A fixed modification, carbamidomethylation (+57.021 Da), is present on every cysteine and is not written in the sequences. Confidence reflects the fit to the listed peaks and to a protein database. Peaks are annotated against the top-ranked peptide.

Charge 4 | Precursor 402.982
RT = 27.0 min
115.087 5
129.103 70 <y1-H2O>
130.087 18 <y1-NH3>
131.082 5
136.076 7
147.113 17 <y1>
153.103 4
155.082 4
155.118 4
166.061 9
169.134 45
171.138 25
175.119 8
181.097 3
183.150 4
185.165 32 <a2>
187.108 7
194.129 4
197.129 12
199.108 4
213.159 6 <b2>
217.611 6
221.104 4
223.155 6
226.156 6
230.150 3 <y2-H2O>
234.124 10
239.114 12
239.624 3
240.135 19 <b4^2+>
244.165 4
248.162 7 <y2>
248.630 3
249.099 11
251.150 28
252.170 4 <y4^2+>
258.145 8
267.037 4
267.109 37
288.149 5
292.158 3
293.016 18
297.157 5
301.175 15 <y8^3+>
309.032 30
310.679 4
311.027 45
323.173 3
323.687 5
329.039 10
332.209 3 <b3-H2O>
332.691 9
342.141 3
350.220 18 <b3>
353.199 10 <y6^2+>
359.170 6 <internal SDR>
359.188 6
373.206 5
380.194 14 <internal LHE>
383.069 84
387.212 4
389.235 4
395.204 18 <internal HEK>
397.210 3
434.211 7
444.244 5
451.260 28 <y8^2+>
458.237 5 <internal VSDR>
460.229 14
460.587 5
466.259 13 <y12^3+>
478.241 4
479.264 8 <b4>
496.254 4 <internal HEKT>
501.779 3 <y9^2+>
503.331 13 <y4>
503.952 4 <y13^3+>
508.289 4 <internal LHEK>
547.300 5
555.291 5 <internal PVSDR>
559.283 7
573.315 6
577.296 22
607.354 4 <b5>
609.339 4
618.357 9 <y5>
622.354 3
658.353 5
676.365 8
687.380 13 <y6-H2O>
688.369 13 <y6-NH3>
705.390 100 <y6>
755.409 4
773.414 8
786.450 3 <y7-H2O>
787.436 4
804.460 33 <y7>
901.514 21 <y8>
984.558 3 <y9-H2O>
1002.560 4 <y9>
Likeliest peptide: VLHEKTPVSDRVTK 99%
Matched intensity: 46%; Cleavages seen: 12 of 13; Neutral mass: 1607.899 Da

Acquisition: Species of origin: Homo sapiens. Conditions of this sample: material: colon mucosa biopsy (sigmoid); clinical group: ulcerative colitis (non-inflamed tissue); method: nanoLC C18, Q Exactive Plus, positive DDA, label-free. Fragmentation mode: HCD.